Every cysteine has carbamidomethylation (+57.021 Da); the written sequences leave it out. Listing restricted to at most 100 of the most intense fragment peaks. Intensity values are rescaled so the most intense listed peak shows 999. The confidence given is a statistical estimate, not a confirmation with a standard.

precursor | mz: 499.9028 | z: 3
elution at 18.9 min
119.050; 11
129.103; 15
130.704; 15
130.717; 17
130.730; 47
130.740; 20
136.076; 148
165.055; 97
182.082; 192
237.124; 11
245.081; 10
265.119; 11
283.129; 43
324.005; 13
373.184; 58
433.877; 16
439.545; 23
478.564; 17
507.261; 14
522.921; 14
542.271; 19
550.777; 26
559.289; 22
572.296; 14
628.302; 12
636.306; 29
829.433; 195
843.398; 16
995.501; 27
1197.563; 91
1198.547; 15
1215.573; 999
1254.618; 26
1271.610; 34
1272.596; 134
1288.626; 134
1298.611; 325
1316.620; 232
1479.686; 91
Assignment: RTDKGRDPSSDTY - firm, 99%
Elemental formula: C60H96N20O25 | Share of listed intensity explained: 78% | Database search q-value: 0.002 | From protein: SUMO-activating enzyme subunit 1 (SAE1, Q9UBE0) | Organism: Homo sapiens
Interpreted peaks:
136.076  immonium Y
182.082  y1
265.119  y2-H2O
283.129  y2
373.184  b3
507.261  b9 2+
550.777  b10 2+
829.433  b7
995.501  b9-H2O
1197.563  b11-H2O
1198.547  b11-NH3
1215.573  b11
1288.626  a12
1298.611  b12-H2O
1316.620  b12

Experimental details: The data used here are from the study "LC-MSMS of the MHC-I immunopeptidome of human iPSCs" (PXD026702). The sample comes from Homo sapiens. No protease step here; the peptides were measured undigested. Acquisition was done on Q Exactive HF.